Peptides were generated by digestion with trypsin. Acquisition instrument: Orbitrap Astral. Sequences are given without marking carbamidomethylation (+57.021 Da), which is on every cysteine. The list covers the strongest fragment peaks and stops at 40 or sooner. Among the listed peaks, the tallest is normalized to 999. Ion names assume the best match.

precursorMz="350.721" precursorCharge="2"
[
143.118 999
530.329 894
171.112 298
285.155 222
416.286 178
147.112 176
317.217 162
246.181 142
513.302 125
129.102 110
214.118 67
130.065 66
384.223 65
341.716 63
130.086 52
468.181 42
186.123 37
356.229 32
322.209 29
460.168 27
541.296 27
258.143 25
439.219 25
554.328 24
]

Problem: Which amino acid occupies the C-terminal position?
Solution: Lysine [K].

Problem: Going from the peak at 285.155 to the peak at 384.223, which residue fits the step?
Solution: Observed difference: 99.068. Matching residue: valine (V). Residue mass: 99.068.

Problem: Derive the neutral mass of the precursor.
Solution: Neutral mass = 2 × (m/z − 1.00728) = 699.427 Da.

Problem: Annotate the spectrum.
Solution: y1-H2O 129.102; y1-NH3 130.086; a2 143.118; y1 147.112; b2 171.112; NV-CO internal 186.123; NV internal 214.118; y2 246.181; b3 285.155; y3 317.217; y6^2+ 322.209; p-H2O^2+ 341.716; a4 356.229; b4 384.223; y4 416.286; y5-NH3 513.302; y5 530.329; b6 554.328

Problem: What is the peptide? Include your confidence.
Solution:
#1 GLNVAVK | secure

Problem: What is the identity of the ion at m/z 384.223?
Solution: m/z 384.223 is b4: the first 4 residues (GLNV), charge 1+.

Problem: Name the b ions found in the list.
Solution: b2, b3, b4 and b6.